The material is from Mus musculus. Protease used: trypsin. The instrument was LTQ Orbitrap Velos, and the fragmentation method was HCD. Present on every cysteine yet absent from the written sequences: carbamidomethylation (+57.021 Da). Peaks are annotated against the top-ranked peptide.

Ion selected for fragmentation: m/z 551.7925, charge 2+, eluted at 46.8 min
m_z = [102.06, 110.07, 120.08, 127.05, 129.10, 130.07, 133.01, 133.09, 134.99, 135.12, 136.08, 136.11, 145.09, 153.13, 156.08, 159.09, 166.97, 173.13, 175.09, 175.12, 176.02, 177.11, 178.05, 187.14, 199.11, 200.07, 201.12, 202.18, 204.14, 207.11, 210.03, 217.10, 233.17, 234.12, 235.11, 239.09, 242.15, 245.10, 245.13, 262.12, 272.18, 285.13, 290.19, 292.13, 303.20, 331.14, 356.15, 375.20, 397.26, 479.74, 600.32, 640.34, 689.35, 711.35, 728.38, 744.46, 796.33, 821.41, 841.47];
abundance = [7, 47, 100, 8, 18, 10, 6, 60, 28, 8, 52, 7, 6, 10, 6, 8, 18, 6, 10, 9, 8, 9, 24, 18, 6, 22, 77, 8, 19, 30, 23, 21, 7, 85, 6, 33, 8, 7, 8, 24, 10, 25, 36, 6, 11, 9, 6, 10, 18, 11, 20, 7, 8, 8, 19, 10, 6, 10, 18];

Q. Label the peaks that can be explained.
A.
ion	m/z
y(1) +K[Label:13C(6)]	153.13
y(2) +H	290.19
y(4) +YF	600.32
y(5) +Q	728.38
y(6) +I	841.47
b(2) +NF	262.12
b(3) +I	375.20
y(1)-H2O	135.12
y(1)-NH3	136.11
y(2)-H2O	272.18
y(5)-NH3	711.35
b(2)-NH3	245.10
a(2)	234.12
imm(H)	110.07
imm(F)	120.08
imm(Y)	136.08

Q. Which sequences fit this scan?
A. {"NFIQYFHK[Label:13C(6)]": "99%"}

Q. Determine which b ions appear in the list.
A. b2 and b3.

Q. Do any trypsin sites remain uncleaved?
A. Missed sites: 0.

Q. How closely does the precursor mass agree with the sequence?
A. The calculated m/z is 551.7924, so the error is +0.1 ppm.

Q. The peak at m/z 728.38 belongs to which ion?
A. m/z 728.38 is y(5): the last 5 residues (QYFHK), charge 1+.